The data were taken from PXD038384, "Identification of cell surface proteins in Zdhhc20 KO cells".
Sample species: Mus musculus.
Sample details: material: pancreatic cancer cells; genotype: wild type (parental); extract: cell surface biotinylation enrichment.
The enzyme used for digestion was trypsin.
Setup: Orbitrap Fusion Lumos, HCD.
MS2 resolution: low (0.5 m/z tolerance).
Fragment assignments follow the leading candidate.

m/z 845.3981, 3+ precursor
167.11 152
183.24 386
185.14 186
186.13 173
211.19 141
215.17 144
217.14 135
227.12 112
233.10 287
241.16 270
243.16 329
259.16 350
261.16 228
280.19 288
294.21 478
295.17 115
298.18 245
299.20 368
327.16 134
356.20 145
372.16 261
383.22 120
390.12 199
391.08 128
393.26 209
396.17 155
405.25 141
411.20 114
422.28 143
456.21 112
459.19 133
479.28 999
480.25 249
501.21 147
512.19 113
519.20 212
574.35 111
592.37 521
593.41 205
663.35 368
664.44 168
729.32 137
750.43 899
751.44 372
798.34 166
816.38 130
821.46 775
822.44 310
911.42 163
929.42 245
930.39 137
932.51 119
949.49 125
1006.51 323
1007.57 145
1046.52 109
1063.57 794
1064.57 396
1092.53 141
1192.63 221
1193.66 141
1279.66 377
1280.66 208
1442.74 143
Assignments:
| m/z | ion |
|---|---|
| 294.21 | y2 +FK |
| 422.28 | y3 +Q |
| 479.28 | y4 +G |
| 592.37 | y5 +I |
| 663.35 | y6 +A |
| 750.43 | y7 +S |
| 821.46 | y8 +A |
| 411.20 | y8(2+) |
| 949.49 | y9 +Q |
| 1006.51 | y10 +G |
| 1063.57 | y11 +G |
| 1192.63 | y12 +E |
| 1279.66 | y13 +S |
| 1442.74 | y14 +Y |
| 261.16 | b2 +EM |
| 390.12 | b3 +E |
| 519.20 | b4 +E |
| 729.32 | b6 +PI |
| 816.38 | b7 +S |
| 929.42 | b8 +I |
| 1092.53 | b9 +Y |
| 405.25 | y3-17 |
| 574.35 | y5-18 |
| 932.51 | y9-17 |
| 1046.52 | y11-17 |
| 243.16 | b2-18 |
| 372.16 | b3-18 |
| 501.21 | b4-18 |
| 798.34 | b7-18 |
| 911.42 | b8-18 |
| 233.10 | a2 |
| 480.25 | y4 isotope |
| 593.41 | y5 isotope |
| 664.44 | y6 isotope |
| 751.44 | y7 isotope |
| 822.44 | y8 isotope |
| 930.39 | b8 isotope |
| 1007.57 | y10 isotope |
| 1064.57 | y11 isotope |
| 1193.66 | y12 isotope |
| 1280.66 | y13 isotope |
Putative peptide: EMEEPISIYYSEGGQASAIGQFK
Conf.: 99%
Precursor mass error: +1.7 ppm
Share of listed intensity explained: 73%
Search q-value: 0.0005
From protein: V-set and immunoglobulin domain-containing protein 1 (Vsig1, Q9D2J4)
Species: Mus musculus
Measured neutral mass: 2533.172 Da